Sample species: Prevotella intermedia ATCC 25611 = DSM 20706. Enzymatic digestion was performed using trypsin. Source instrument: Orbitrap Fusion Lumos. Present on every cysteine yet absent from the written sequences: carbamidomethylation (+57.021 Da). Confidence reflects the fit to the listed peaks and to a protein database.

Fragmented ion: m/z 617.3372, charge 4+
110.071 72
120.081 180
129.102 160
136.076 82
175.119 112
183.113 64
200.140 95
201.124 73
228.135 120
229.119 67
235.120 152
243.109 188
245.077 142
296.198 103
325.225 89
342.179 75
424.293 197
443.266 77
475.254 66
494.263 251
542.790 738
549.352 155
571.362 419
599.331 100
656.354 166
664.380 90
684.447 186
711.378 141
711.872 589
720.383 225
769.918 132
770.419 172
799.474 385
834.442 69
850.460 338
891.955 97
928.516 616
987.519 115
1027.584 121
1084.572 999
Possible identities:
  KPVVFLDEVQNIPHWDKFVR (confidence 99%)
PTMs: none; Molecular formula: C117H176N30O29; Calculated monoisotopic mass: 2465.3219 Da; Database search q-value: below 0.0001; From protein: ATPase (PIOMA14_I_1437, A0A0S3UKA3); Residues: 100-119; Order not fixed by the main ion series: K1-V3, K17-V19
Fragment annotation: y1 +R at 175.119; y4 +KFV at 549.352; y5 +D at 664.380; y6 +W at 850.460; y7 +H at 987.519; y7^2 at 494.263; y8 +P at 1084.572; y8^2 at 542.790; y9^2 +I at 599.331; y10^2 +N at 656.354; y11^2 +Q at 720.383; y12^2 +V at 769.918; y13^2 +E at 834.442; y14^2 +D at 891.955; b3 +KPV at 325.225; b4 +V at 424.293; b5 +F at 571.362; b6 +L at 684.447; b7 +D at 799.474; b8 +E at 928.516; b9 +V at 1027.584; y11-18^2 at 711.378; y11-17^2 at 711.872; int. VQ-28 at 200.140; int. LD-28 at 201.124; int. VQ at 228.135; int. LD at 229.119; int. PH at 235.120; int. QN at 243.109; int. DE at 245.077; int. PVV at 296.198; int. VQN at 342.179; int. PVVF at 443.266; int. VFLD at 475.254; immonium H at 110.071; immonium F at 120.081; y12^2 M+1 at 770.419